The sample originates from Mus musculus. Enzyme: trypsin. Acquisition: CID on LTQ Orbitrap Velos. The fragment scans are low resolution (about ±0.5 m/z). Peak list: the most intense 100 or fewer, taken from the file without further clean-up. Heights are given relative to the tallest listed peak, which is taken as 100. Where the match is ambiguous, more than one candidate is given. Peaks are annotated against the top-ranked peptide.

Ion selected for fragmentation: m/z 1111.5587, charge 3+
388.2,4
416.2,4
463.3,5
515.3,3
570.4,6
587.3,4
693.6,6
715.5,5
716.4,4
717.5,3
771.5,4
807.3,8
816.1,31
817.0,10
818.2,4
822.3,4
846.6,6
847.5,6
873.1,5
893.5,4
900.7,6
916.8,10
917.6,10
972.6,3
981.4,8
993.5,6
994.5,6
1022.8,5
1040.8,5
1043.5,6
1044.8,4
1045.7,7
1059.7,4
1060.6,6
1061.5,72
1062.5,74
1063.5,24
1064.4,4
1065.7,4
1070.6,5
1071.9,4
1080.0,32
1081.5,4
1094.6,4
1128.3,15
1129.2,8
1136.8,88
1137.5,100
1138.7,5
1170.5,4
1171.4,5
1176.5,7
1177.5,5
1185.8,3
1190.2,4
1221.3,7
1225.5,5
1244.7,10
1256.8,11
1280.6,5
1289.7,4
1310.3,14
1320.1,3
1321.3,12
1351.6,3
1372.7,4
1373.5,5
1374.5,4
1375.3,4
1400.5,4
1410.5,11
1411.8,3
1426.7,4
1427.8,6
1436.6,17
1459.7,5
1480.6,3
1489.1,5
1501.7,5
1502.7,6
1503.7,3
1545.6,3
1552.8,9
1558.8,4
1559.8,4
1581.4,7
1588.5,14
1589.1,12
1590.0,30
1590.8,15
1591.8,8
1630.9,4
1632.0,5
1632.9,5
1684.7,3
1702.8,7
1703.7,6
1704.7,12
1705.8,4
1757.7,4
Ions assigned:
y2: 463.3
y5: 822.3
y6: 893.5
y8: 1061.5
y11: 1630.9
y11++: 816.1
y12++: 873.1
y14++: 981.4
y15++: 1045.7
b2: 416.2
b3: 515.3
b5: 715.5
b7: 993.5
b10: 1372.7
b11: 1501.7
b12: 1588.5
b13: 1702.8
b16++: 1136.8
y8-H2O: 1043.5
b8-H2O: 1062.5
b9-H2O: 1225.5
a2: 388.2
y13++ or y20+++: 916.8
b8-H2O isotope: 1063.5
b10 isotope: 1373.5
y11 isotope: 1632.0
b13 isotope: 1703.7
Putative peptide: (tmt)-GEVAEMFSYEESNPK(tmt)DPAAETESK(tmt)
Conf.: confident, 99%
PTMs: a TMT 6/10/11-plex tag on the N-terminus, a TMT 6/10/11-plex tag on K15 and a TMT 6/10/11-plex tag on K24
Molecular formula: C136[13C]12H229N30[15N]3O51S
Intensity explained: 41%
Cleavages seen: 13 of 23
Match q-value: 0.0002
From protein: Signal peptide peptidase (Hm13, Q9D8V0)
Organism: Mus musculus
Precursor neutral mass: 3331.654 Da